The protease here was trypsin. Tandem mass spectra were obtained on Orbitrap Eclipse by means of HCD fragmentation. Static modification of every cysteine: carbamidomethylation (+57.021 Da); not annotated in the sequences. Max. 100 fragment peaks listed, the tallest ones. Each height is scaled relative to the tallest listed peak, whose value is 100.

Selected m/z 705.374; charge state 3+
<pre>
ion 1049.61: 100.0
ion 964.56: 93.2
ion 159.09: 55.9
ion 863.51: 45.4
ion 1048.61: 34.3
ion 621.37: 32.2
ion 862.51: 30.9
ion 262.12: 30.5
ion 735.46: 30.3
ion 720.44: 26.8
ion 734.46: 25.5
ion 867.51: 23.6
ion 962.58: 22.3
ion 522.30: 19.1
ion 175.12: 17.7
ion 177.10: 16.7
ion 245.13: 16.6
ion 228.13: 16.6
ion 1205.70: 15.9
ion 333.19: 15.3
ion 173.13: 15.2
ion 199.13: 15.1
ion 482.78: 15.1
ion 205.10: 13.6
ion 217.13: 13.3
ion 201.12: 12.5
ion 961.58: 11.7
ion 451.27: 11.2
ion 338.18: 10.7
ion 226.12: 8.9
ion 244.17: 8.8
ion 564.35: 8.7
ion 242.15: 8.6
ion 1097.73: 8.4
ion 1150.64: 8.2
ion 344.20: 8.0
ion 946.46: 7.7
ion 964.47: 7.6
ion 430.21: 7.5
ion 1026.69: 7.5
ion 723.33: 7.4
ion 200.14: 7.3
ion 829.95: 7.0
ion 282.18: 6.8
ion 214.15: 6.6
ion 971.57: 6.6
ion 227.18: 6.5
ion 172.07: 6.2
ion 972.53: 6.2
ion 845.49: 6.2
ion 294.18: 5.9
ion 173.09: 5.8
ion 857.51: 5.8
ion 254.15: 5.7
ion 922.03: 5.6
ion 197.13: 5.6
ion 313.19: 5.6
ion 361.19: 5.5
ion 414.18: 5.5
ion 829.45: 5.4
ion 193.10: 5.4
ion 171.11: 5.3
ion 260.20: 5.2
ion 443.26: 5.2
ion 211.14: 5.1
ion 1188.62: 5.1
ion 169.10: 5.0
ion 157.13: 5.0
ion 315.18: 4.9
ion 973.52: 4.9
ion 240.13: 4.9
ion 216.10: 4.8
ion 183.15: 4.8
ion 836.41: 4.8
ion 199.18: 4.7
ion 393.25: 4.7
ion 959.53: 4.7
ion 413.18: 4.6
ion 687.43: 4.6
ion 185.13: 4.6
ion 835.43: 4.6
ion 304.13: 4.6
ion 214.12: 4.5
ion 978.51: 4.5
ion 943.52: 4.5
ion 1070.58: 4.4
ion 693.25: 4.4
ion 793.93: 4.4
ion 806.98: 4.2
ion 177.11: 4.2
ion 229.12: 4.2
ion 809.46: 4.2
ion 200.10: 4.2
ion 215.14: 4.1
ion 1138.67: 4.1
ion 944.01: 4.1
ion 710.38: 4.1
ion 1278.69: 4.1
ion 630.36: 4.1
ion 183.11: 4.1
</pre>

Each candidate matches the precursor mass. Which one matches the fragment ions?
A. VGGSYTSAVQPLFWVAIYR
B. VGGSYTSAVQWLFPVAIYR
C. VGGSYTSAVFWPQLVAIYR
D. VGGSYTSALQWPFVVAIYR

Answer D: VGGSYTSALQWPFVVAIYR. b and y ions matched: 7 for A, 7 for B, 9 for C and 15 for D.

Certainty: 99%
Fragment assignments: 964.56 -> y8, 159.09 -> immonium W, 621.37 -> y5, 720.44 -> y6, 867.51 -> y7, 522.30 -> y4, 175.12 -> y1, 482.78 -> y8 2+, 451.27 -> y3, 338.18 -> y2, 1150.64 -> y9, 344.20 -> internal-PFV, 946.46 -> b10-H2O, 964.47 -> b10, 723.33 -> b8, 313.19 -> internal-ALQ, 443.26 -> internal-PFVV, 836.41 -> b9, 214.12 -> b3, 1278.69 -> y10